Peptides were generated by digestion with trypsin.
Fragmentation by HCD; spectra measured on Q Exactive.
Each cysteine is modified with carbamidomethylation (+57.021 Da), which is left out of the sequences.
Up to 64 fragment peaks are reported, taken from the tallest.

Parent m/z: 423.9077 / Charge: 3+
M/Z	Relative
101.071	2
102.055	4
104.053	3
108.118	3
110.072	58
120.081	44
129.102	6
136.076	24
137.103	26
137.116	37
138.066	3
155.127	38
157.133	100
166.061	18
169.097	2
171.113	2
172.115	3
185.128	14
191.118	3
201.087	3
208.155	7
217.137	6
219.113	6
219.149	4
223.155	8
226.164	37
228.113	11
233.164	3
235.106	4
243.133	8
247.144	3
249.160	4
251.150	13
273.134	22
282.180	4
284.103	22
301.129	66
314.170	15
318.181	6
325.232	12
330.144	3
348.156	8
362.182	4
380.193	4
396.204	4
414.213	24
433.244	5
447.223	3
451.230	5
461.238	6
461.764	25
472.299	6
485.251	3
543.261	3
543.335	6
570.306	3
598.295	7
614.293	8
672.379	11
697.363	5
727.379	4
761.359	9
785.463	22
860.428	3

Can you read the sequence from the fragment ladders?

Precursor m/z 423.9077, charge 3+, neutral mass 1268.701 Da.

In the y series, reading runs from the C-terminus and begins at water plus a proton (19.018):
y1 155.127: +136.109 = K(+8.01)
y2 226.164: +71.037 = A
y3 325.232: +99.068 = V
y4 472.299: +147.067 = F
y5 543.335: +71.036 = A
y6 672.379: +129.044 = E
y7 785.463: +113.084 = L/I
Gap from the last y ion to MH+: 484.25 = an unread stretch

Reading from the N-terminal end, the b series starts at a proton (1.007):
b2 185.128: +184.121 = tentatively A + L/I, order unknown
b4 485.251: +300.123 = tentatively H + Y, or N + W, order unknown
b6 727.379: +242.128 = tentatively E + L/I, or K + N, order unknown

These singly charged ions give only part of the sequence: [184.121 Da][300.123 Da]LEAFVAK(+8). Leu and Ile weigh the same, so both are written L.

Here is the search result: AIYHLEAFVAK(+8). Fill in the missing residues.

The gap of 184.121 is AI, calculated 184.121.
The gap of 300.123 is YH, calculated 300.122.
Total: 1268.701 Da calculated, 1268.701 Da from the precursor.

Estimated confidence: almost certain, 99%
Assignments: 102.055 -> immonium E, 110.072 -> immonium H, 120.081 -> immonium F, 136.076 -> immonium Y, 137.116 -> y1-18, 155.127 -> y1, 157.133 -> a2, 171.113 -> internal VA, 185.128 -> b2, 191.118 -> internal AF-28, 201.087 -> internal EA, 208.155 -> y2-18, 219.113 -> internal AF, 219.149 -> internal FV-28, 223.155 -> internal HL-28, 226.164 -> y2, 243.133 -> internal LE, 247.144 -> internal FV, 251.150 -> internal HL, 273.134 -> internal YH-28, 301.129 -> internal YH, 314.170 -> internal LEA, 318.181 -> internal AFV, 325.232 -> y3, 330.144 -> internal EAF-18, 348.156 -> internal EAF, 362.182 -> internal HLE-18, 380.193 -> internal HLE, 414.213 -> internal IYH, 447.223 -> internal EAFV, 451.230 -> internal HLEA, 461.238 -> internal LEAF, 461.764 -> y8^2, 472.299 -> y4, 485.251 -> b4, 543.335 -> y5, 672.379 -> y6, 727.379 -> b6, 785.463 -> y7